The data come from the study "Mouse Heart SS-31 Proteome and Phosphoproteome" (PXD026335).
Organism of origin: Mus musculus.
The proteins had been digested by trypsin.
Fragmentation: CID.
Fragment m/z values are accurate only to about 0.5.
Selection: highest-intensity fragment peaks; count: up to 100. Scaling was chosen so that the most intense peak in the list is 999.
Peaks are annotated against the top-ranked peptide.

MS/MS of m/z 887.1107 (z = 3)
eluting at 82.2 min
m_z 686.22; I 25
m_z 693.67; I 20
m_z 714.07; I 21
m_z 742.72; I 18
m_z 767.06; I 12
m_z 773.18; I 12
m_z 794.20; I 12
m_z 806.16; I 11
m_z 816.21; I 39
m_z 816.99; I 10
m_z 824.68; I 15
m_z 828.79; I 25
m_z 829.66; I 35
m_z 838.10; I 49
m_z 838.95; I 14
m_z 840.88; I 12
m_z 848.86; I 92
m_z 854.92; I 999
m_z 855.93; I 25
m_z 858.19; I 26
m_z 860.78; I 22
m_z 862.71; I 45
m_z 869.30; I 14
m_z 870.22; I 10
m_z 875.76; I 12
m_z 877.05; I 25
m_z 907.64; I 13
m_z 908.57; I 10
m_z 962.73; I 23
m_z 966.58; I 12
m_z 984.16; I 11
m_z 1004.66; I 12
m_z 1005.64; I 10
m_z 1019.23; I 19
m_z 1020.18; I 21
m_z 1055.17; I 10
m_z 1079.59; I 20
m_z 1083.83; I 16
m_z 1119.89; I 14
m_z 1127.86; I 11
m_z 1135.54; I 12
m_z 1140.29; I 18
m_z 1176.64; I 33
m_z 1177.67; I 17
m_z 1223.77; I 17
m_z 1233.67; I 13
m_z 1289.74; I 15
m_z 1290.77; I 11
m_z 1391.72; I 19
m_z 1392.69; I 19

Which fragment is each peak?
1176.64 = y11+, 714.07 = y13++, 877.05 = y17++, 962.73 = y19++, 816.21 = y23+++, 693.67 = b14-H3PO4++, 854.92 = prec-H3PO4+++, 1177.67 = y11+ isotope

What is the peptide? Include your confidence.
{"RGS[+79.9663]LELGNPSAAHLGDELKEVSTAK": "95%"}

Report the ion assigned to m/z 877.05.
m/z: 877.05 | Ion: y17++ | Description: the last 17 residues (PSAAHLGDELKEVSTAK), charge 2+

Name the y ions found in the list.
y11, y13, y17, y19 and y23.

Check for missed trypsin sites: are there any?
The missed-cleavage count is 2, with no cut after R1 and K19.